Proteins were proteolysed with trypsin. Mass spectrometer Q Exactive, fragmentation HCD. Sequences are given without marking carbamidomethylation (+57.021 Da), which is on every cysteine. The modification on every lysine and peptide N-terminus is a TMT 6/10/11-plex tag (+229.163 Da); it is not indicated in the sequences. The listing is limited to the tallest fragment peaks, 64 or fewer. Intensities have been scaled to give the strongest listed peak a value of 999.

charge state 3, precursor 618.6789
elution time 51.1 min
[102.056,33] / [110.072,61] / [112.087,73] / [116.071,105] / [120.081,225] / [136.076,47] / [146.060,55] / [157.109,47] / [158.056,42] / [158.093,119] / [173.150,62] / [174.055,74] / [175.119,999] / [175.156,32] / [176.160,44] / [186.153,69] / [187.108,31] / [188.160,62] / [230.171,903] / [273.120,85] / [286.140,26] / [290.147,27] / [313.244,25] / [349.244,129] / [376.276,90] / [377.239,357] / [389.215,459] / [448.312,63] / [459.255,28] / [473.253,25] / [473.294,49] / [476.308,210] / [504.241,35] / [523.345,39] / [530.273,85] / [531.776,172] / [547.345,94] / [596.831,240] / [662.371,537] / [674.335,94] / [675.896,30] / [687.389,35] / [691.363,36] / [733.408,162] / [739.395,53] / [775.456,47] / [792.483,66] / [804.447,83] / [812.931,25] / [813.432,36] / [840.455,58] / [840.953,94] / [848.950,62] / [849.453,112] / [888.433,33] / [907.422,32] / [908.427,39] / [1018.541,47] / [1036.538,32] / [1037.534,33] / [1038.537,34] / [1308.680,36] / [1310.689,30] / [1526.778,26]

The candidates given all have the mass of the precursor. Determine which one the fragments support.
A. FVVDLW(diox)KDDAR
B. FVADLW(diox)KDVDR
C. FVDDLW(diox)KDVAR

The answer is FVADLW(diox)KDVDR, option B.

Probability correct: 0.90
Fragment ions:
112.087 → immonium R-NH3
120.081 → immonium F
157.109 → y1-H2O
158.093 → y1-NH3
175.119 → y1
230.171 → intact tag
273.120 → y2-NH3
286.140 → VAD internal
290.147 → y2
349.244 → a1
377.239 → b1
389.215 → y3
448.312 → a2
473.294 → KD internal
476.308 → b2
504.241 → y4
531.776 → y6-NH3++
547.345 → b3
596.831 → y7++
662.371 → b4
675.896 → b7++
687.389 → KDVD internal
691.363 → W(diox)KD internal
733.408 → b8++
739.395 → y10++
775.456 → b5
804.447 → DLW(diox)K internal
840.455 → b10++
840.953 → b10++ isotope